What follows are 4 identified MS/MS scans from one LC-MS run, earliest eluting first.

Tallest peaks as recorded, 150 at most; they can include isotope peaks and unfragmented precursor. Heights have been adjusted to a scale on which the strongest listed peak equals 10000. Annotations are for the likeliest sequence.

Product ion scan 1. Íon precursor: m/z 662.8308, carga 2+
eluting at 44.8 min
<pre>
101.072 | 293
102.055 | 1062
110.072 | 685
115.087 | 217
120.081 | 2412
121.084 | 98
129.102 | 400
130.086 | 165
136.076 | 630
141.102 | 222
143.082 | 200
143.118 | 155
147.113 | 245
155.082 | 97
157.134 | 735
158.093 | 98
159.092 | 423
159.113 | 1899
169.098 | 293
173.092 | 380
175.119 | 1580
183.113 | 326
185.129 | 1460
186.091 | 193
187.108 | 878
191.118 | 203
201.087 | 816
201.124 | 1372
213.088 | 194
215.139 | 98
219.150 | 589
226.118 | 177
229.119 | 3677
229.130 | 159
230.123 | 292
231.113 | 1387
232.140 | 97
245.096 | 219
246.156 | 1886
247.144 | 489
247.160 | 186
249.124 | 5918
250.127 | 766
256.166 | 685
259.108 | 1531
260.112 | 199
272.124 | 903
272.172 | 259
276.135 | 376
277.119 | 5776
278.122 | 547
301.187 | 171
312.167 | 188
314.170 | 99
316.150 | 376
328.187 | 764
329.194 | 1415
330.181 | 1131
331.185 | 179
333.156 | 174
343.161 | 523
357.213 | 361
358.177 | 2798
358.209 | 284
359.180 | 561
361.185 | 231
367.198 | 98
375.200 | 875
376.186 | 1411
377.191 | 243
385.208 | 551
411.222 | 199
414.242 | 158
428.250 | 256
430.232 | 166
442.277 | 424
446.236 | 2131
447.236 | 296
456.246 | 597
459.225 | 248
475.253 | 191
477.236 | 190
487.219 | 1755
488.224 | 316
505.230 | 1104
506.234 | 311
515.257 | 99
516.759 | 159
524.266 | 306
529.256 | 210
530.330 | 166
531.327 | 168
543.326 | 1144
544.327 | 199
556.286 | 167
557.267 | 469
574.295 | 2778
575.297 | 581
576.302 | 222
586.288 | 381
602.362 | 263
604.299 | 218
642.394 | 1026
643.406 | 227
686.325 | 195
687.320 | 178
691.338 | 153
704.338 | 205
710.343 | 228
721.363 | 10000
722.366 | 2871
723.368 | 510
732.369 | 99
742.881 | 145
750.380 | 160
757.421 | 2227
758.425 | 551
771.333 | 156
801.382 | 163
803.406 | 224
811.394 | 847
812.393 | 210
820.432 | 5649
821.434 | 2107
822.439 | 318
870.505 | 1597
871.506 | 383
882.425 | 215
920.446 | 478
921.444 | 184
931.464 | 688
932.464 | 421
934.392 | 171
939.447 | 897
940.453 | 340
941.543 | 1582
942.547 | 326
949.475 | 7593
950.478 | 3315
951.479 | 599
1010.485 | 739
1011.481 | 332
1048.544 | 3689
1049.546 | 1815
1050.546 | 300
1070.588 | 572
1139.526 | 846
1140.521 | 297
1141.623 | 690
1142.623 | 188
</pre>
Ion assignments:
175.119	y1 +R
246.156	y2 +A
375.200	y3 +E
446.236	y4 +A
574.295	y5 +Q
721.363	y6 +F
361.185	y6++
820.432	y7 +V
949.475	y8 +E
1048.544	y9 +V
277.119	b2 +EF
376.186	b3 +V
505.230	b4 +E
604.299	b5 +V
158.093	y1-NH3
229.130	y2-NH3
556.286	y5-H2O
557.267	y5-NH3
704.338	y6-NH3
803.406	y7-NH3
931.464	y8-H2O
259.108	b2-H2O
358.177	b3-H2O
487.219	b4-H2O
586.288	b5-H2O
102.055	a1
249.124	a2
477.236	a4
576.302	a5
173.092	int(AE-CO)
201.087	int(AE)
201.124	int(VE-CO)
219.150	int(FV-CO)
229.119	int(VE)
247.144	int(FV)
272.124	int(AEA)
276.135	int(FQ)
328.187	int(VEV)
475.253	int(FVEV)
101.072	immonium Q
120.081	immonium F
121.084	immonium F iso1
230.123	int(VE) iso1
247.160	y2 iso1
250.127	a2 iso1
260.112	b2-H2O iso1
278.122	b2 iso1
359.180	b3-H2O iso1
377.191	b3 iso1
447.236	y4 iso1
488.224	b4-H2O iso1
506.234	b4 iso1
575.297	y5 iso1
722.366	y6 iso1
723.368	y6 iso2
821.434	y7 iso1
822.439	y7 iso2
932.464	y8-H2O iso1
950.478	y8 iso1
951.479	y8 iso2
1049.546	y9 iso1
1050.546	y9 iso2
Putative IDs:
1. EFVEVFQAEAR (99%)
Monoisotopic mass: 1323.6459 Da
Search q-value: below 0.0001
Precursor neutral mass: 1323.647 Da
Probably mixed in: LAAEAIDVTLPGR, charge 2, m/z 663.38; its peaks: b2 185.129, y2 232.140, b3 256.166, y3 329.194, b4 385.208, y4 442.277, b5 456.246, y5 543.326, y6 642.394, y7 757.421, y8 870.505, y9 941.543, y10 1070.588, y11 1141.623

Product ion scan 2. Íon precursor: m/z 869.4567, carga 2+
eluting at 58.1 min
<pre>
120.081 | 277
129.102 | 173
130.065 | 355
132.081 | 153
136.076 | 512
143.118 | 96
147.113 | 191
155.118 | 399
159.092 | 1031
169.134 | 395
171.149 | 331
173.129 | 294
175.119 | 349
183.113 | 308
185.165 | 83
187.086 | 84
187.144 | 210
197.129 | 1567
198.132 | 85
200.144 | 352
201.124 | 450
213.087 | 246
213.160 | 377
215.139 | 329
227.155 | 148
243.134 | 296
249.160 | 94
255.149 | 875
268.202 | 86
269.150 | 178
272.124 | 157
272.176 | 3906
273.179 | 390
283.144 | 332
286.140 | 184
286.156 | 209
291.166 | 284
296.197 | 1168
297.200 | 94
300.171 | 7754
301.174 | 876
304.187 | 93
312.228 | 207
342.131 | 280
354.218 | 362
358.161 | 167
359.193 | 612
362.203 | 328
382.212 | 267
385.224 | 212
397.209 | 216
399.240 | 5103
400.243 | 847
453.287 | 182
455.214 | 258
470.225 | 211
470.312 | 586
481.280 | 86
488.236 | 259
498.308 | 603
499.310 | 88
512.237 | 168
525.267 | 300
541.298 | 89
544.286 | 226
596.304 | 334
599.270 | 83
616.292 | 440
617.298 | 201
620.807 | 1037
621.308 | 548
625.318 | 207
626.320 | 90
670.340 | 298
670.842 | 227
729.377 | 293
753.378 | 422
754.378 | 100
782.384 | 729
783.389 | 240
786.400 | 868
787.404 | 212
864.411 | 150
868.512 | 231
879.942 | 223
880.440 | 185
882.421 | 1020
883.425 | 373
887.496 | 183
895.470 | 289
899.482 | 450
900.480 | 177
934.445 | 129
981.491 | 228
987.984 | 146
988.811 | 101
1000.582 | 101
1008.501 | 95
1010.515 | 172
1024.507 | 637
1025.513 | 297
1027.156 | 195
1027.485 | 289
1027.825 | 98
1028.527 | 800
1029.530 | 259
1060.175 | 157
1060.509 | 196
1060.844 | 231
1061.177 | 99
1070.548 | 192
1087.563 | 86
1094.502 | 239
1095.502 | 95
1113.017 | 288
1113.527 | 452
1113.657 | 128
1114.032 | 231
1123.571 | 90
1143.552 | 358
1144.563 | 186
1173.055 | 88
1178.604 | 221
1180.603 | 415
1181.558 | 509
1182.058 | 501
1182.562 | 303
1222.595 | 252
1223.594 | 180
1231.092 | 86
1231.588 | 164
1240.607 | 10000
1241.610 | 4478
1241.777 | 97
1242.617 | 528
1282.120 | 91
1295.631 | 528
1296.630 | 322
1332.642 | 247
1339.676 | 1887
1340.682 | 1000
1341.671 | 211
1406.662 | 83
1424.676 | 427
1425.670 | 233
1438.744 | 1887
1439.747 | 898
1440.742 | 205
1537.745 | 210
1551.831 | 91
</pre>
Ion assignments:
147.113	y1 +K
359.193	y3 +PD
488.236	y4 +E
616.292	y5 +Q
729.377	y6 +L
786.400	y7 +G
899.482	y8 +L
1028.527	y9 +E
1143.552	y10 +D
1240.607	y11 +P
620.807	y11++
1339.676	y12 +V
670.340	y12++
1438.744	y13 +V
1551.831	y14 +L
300.171	b2 +WL
399.240	b3 +V
498.308	b4 +V
129.102	y1-H2O
470.225	y4-H2O
599.270	y5-NH3
1010.515	y9-H2O
1222.595	y11-H2O
272.176	a2
470.312	a4
169.134	int(VP-CO)
185.165	int(LV-CO)
197.129	int(VP)
213.087	int(PD)
213.160	int(LV)
215.139	int(EL-CO)
243.134	int(EL)
296.197	int(VVP)
312.228	int(LVV)
342.131	int(PDE)
358.161	int(DEL)
455.214	int(PDEL)
512.237	int(PDELG)
625.318	int(PDELGL)
159.092	immonium W
198.132	int(VP) iso1
273.179	a2 iso1
297.200	int(VVP) iso1
301.174	b2 iso1
400.243	b3 iso1
499.310	b4 iso1
617.298	y5 iso1
621.308	y11++ iso1
626.320	int(PDELGL) iso1
670.842	y12++ iso1
787.404	y7 iso1
900.480	y8 iso1
1029.530	y9 iso1
1144.563	y10 iso1
1223.594	y11-H2O iso1
1241.610	y11 iso1
1242.617	y11 iso2
1340.682	y12 iso1
1439.747	y13 iso1
1440.742	y13 iso2
Putative IDs:
1. WLVVPDELGLQEPDK (99%)
Monoisotopic mass: 1736.8985 Da
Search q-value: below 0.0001
Precursor neutral mass: 1736.899 Da

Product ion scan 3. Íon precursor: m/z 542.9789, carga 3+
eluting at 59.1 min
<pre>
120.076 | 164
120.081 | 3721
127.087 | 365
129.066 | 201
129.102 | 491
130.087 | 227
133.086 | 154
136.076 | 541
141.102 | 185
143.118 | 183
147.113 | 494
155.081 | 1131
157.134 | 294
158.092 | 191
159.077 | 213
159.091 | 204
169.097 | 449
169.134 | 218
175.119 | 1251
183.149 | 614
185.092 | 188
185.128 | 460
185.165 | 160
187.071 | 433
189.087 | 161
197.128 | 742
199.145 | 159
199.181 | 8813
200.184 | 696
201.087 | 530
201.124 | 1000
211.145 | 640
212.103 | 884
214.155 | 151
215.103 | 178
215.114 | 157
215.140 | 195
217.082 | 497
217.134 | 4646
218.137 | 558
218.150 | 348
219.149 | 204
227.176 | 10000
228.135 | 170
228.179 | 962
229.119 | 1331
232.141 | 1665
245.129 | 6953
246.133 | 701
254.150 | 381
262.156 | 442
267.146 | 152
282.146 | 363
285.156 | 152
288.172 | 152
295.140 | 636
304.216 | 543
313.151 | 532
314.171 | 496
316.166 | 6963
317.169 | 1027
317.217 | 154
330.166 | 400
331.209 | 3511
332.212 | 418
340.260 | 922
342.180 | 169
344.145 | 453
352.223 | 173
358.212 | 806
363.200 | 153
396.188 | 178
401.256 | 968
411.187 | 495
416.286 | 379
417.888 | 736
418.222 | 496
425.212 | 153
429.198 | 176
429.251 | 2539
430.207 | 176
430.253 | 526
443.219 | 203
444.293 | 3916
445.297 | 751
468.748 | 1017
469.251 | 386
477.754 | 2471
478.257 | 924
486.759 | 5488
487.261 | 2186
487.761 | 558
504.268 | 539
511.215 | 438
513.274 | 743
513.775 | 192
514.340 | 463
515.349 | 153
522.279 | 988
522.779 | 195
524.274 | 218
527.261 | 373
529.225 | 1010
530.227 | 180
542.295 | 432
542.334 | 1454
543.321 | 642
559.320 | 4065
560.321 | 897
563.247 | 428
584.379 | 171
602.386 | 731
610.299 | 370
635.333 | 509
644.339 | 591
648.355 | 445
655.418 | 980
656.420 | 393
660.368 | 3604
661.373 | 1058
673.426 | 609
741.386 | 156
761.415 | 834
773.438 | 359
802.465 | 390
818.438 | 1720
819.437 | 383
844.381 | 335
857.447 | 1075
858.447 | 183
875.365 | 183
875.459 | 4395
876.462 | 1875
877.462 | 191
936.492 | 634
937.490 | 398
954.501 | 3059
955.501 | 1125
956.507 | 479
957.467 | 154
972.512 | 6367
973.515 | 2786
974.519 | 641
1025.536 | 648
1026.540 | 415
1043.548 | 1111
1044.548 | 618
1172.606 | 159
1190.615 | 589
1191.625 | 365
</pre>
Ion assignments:
175.119	y1 +R
232.141	y2 +G
331.209	y3 +V
444.293	y4 +I
559.320	y5 +D
660.368	y6 +T
761.415	y7 +T
818.438	y8 +G
875.459	y9 +G
972.512	y10 +P
486.759	y10++
1043.548	y11 +A
522.279	y11++
1190.615	y12 +F
644.339	y13++ +P
227.176	b2 +LI
340.260	b3 +I
584.379	b5 +PF
655.418	b6 +A
158.092	y1-NH3
215.114	y2-NH3
857.447	y9-H2O
954.501	y10-H2O
477.754	y10-H2O++
1025.536	y11-H2O
513.274	y11-H2O++
1172.606	y12-H2O
635.333	y13-H2O++
199.181	a2
127.087	int(PG-CO)
141.102	int(AP-CO)
155.081	int(PG)
159.077	int(GT)
169.097	int(AP)
183.149	int(IP-CO)
189.087	int(TD-CO)
201.124	int(DI-CO)
211.145	int(IP)
212.103	int(PGG)
217.082	int(TD)
217.134	int(PF-CO)
229.119	int(DI)
245.129	int(PF)
313.151	int(PGGT)
316.166	int(PFA)
330.166	int(TDI)
358.212	int(IPF)
429.251	int(IPFA)
527.261	int(PFAPGG)
529.225	int(PGGTTD)
120.081	immonium F
200.184	a2 iso1
218.137	int(PF-CO) iso1
228.179	b2 iso1
246.133	int(PF) iso1
317.169	int(PFA) iso1
332.212	y3 iso1
430.253	int(IPFA) iso1
445.297	y4 iso1
478.257	y10-H2O++ iso1
487.261	y10++ iso1
487.761	y10++ iso2
513.775	y11-H2O++ iso1
522.779	y11++ iso1
530.227	int(PGGTTD) iso1
560.321	y5 iso1
656.420	b6 iso1
661.373	y6 iso1
819.437	y8 iso1
858.447	y9-H2O iso1
876.462	y9 iso1
877.462	y9 iso2
955.501	y10-H2O iso1
956.507	y10-H2O iso2
973.515	y10 iso1
974.519	y10 iso2
1026.540	y11-H2O iso1
1044.548	y11 iso1
1191.625	y12 iso1
Putative IDs:
1. LIIPFAPGGTTDIVGR (99%)
Monoisotopic mass: 1625.9141 Da
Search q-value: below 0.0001
Precursor neutral mass: 1625.915 Da

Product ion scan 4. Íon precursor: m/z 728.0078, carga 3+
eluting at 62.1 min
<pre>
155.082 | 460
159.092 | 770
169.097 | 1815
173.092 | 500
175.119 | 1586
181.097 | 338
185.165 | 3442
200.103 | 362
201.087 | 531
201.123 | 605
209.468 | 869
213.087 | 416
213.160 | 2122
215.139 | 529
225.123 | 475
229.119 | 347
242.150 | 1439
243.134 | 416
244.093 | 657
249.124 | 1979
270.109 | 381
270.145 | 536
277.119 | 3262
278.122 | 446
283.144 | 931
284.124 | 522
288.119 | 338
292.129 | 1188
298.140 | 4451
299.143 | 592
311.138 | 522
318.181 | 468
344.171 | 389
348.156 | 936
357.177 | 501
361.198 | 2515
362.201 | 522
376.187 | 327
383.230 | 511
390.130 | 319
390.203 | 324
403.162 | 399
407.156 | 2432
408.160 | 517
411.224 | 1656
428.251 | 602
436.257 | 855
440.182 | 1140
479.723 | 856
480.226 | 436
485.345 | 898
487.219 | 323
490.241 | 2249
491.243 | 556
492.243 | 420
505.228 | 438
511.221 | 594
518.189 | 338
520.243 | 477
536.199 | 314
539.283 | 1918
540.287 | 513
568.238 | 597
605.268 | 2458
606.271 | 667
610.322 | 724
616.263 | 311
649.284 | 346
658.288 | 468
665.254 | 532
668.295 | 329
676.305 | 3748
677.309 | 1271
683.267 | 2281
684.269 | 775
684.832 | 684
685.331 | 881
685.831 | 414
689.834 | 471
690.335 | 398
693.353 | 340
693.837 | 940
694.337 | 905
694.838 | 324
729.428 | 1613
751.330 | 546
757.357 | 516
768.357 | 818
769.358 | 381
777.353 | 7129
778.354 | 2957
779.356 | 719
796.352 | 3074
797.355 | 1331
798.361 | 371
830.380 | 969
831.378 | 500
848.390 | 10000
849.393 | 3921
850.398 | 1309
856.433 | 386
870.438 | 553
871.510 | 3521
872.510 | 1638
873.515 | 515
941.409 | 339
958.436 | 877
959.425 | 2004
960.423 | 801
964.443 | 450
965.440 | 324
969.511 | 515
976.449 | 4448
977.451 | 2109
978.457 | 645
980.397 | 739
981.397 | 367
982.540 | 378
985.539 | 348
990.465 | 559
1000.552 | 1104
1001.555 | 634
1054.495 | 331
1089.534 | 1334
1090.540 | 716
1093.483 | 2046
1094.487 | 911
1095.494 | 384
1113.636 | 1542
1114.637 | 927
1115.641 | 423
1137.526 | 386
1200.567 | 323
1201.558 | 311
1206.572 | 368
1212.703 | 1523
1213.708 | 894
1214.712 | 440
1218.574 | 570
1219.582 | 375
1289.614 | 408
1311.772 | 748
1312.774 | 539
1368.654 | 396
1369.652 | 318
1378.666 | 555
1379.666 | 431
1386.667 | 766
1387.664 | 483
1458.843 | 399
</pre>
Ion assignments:
175.119	y1 +R
361.198	y2 +W
490.241	y3 +E
605.268	y4 +D
676.305	y5 +A
777.353	y6 +T
848.390	y7 +A
976.449	y8 +Q
1089.534	y9 +L
1218.574	y10 +E
1289.614	y11 +A
1386.667	y12 +P
693.837	y12++
277.119	b2 +FE
440.182	b3 +Y
568.238	b4 +Q
683.267	b5 +D
796.352	b6 +I
964.443	b8 +PA
1093.483	b9 +E
1206.572	b10 +L
344.171	y2-NH3
830.380	y7-H2O
958.436	y8-H2O
959.425	y8-NH3
479.723	y8-H2O++
1200.567	y10-H2O
1368.654	y12-H2O
684.832	y12-H2O++
665.254	b5-H2O
249.124	a2
768.357	a6
155.082	int(AT-H2O)
169.097	int(PA)
173.092	int(AT)
200.103	int(QA)
201.087	int(AE)
201.123	int(DI-CO)
215.139	int(EL-CO)
225.123	int(EL-H2O)
229.119	int(DI)
242.150	int(LQ)
243.134	int(EL)
244.093	int(QD)
270.109	int(TAD-H2O)
288.119	int(TAD)
292.129	int(YQ)
298.140	int(PAE)
357.177	int(QDI)
407.156	int(YQD)
411.224	int(IPAE)
520.243	int(YQDI)
536.199	int(EYQD)
539.283	int(PAELQ)
610.322	int(PAELQA)
159.092	immonium W
278.122	b2 iso1
299.143	int(PAE) iso1
362.201	y2 iso1
408.160	int(YQD) iso1
480.226	y8-H2O++ iso1
491.243	y3 iso1
540.287	int(PAELQ) iso1
606.271	y4 iso1
677.309	y5 iso1
684.269	b5 iso1
685.331	y12-H2O++ iso1
685.831	y12-H2O++ iso2
694.337	y12++ iso1
694.838	y12++ iso2
769.358	a6 iso1
778.354	y6 iso1
779.356	y6 iso2
797.355	b6 iso1
798.361	b6 iso2
831.378	y7-H2O iso1
849.393	y7 iso1
850.398	y7 iso2
960.423	y8-NH3 iso1
965.440	b8 iso1
977.451	y8 iso1
978.457	y8 iso2
1090.540	y9 iso1
1094.487	b9 iso1
1095.494	b9 iso2
1219.582	y10 iso1
1369.652	y12-H2O iso1
1387.664	y12 iso1
Putative IDs:
1. FEYQDIPAELQATADEWR (99%)
Monoisotopic mass: 2181.0015 Da
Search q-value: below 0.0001
Precursor neutral mass: 2181.002 Da

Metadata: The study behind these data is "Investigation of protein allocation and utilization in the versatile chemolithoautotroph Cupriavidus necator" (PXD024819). The sample material stems from Cupriavidus necator H16. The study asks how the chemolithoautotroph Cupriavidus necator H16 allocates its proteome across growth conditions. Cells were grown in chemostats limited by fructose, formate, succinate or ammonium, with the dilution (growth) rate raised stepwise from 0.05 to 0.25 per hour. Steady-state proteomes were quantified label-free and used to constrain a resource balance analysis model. Protease for the digest: trypsin. Spectra were acquired by HCD fragmentation; the instrument was Q Exactive HF.